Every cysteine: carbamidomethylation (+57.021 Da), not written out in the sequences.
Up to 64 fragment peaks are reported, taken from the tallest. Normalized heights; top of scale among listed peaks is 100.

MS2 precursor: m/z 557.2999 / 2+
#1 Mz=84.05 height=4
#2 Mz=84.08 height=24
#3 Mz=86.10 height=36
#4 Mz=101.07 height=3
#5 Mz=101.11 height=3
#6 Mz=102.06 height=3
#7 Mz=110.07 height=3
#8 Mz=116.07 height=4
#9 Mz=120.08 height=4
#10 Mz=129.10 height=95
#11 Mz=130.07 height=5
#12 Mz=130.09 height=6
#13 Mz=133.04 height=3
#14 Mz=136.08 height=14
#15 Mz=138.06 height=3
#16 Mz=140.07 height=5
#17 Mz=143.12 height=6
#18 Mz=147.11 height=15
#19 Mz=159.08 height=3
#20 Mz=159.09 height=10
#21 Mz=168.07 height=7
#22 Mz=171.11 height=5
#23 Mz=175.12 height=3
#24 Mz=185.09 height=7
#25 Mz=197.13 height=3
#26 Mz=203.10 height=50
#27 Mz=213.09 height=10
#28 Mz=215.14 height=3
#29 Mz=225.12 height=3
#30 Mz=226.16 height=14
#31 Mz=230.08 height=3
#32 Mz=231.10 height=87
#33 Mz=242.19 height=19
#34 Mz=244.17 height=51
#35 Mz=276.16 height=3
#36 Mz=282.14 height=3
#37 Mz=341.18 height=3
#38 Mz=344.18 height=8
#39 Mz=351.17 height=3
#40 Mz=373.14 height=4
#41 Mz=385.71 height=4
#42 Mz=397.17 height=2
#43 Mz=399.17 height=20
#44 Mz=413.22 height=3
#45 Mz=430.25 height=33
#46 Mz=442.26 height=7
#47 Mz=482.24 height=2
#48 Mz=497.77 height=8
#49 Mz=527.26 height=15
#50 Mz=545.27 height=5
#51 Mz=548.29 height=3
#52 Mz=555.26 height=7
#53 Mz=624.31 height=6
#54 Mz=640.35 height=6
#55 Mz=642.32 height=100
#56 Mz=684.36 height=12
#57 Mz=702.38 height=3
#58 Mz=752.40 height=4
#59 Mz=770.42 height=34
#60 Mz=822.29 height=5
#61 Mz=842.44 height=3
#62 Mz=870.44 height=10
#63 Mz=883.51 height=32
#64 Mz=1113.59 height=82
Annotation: {"y1 +K": 147.11, "y2 +P": 244.17, "y3 +W": 430.25, "y4 +D": 545.27, "y5 +P": 642.32, "y6 +K": 770.42, "y6^2": 385.71, "y7 +I": 883.51, "y7^2": 442.26, "b2 +TE": 231.10, "b3 +I": 344.18, "b6 +KPD": 684.36, "b7 +W": 870.44, "y1-18": 129.10, "y1-17": 130.09, "y2-18": 226.16, "y3-17": 413.22, "y4-18": 527.26, "y5-18": 624.31, "y6-18": 752.40, "y8-18^2": 497.77, "b2-18": 213.09, "a2": 203.10, "a7": 842.44, "precursor-18^2": 548.29, "precursor": 1113.59, "int. IK": 242.19, "int. KPD": 341.18, "int. PDW": 399.17, "immonium E-18": 84.05, "immonium K-17": 84.08, "immonium L/I": 86.10, "immonium K": 101.11, "immonium E": 102.06, "immonium W": 159.09}
Proposed peptide: TEIKPDWPK - secure
Mods: none
Formula: C52H80N12O15
Calculated monoisotopic mass: 1112.5866 Da
Precursor error: -1.2 ppm
Matched intensity: 87%
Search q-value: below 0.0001
Organism: Sordaria macrospora

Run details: The sample was taken from Sordaria macrospora. Recorded for this sample: strain: R19027 (wild type); genotype: wild type; genome: PRJNA391581; material: mycelium; time: 7 days; medium: BMM liquid medium; method: trypsin digestion, pH 8. Proteolysis was carried out with trypsin.